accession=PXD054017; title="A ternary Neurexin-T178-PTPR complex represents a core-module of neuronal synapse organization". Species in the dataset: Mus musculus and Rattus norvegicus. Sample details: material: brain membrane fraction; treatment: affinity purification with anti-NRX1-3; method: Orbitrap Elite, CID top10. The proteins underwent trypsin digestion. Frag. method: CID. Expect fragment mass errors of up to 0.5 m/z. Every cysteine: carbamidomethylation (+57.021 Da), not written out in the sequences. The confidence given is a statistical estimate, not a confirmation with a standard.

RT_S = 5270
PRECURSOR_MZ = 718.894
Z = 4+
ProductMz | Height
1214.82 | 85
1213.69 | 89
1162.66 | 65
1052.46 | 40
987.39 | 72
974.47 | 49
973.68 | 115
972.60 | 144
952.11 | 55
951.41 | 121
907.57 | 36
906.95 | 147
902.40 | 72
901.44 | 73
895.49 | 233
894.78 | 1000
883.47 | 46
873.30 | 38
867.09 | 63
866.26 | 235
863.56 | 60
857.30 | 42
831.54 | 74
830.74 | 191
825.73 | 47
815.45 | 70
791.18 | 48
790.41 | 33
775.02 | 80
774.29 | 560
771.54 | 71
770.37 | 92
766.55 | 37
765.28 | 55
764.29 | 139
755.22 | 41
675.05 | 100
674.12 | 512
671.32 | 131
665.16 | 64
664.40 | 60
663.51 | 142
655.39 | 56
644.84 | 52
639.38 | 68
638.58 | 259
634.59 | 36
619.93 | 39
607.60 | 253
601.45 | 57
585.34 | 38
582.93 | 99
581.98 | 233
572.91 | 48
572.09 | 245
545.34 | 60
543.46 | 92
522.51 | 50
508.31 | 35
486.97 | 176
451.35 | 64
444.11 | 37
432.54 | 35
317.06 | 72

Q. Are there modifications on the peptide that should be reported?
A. Modifications to report: none.

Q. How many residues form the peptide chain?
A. 27 residues.

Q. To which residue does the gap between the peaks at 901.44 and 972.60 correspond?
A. The difference is 71.16, which corresponds to alanine (A), residue mass 71.04.

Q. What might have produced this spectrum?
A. LIGCGGIVMALGALLSALPEFLTHQYK, 99%

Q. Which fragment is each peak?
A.
b4	444.11
b10^2	486.97
b11^2	543.46
y9^2	581.98
b13^2	607.60
y10^2	638.58
b7	671.32
y11^2	674.12
b16^2	764.29
b8	770.37
y13^2	774.29
y14^2	830.74
y15^2	866.26
b9-H2O	883.47
y16^2	894.78
b19-H2O^2	895.49
b9	901.44
y17^2	951.41
b10	972.60
y9	1162.66
b13	1213.69
b13 M+1	1214.82

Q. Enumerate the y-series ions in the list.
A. y9, y10, y11, y13, y14, y15, y16 and y17.

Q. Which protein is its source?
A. Solute carrier organic anion transporter family member 3A1 (Slco3a1, Q8R3L5, Mus musculus), residues 108 to 134 (not unique: other genes encoding it, 1).

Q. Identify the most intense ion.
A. Assignment for m/z 894.78: y16^2, i.e. the last 16 residues (GALLSALPEFLTHQYK), charge 2+.